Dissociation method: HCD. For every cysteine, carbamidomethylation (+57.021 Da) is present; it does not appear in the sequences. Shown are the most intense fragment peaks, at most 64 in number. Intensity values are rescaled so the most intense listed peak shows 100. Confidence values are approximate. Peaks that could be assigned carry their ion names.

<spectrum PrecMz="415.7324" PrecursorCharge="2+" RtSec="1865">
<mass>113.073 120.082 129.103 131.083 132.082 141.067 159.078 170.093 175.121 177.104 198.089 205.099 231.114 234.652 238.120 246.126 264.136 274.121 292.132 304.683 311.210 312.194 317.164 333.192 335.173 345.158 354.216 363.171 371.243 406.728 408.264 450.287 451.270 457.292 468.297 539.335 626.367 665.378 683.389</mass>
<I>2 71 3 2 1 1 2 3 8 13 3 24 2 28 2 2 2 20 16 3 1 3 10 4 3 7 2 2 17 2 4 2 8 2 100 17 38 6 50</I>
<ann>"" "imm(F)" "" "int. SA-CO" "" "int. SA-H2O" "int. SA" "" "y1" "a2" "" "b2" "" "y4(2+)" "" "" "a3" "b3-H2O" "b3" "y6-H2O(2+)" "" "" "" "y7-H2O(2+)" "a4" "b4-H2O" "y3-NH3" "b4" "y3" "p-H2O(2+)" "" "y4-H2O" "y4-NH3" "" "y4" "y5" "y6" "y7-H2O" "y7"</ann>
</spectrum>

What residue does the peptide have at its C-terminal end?
Arginine (R).

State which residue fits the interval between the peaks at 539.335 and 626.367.
A difference of 87.032 is observed; it matches serine (S), residue mass 87.032.

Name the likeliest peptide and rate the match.
FGSAPPVR [confident]

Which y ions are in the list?
y1, y3, y4, y5, y6 and y7.

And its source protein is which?
Serine/threonine-protein kinase 40 (STK40, Q8N2I9), residues 404 to 411.

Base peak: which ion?
The peak at m/z 468.297 belongs to y4, i.e. the last 4 residues (PPVR), charge 1+.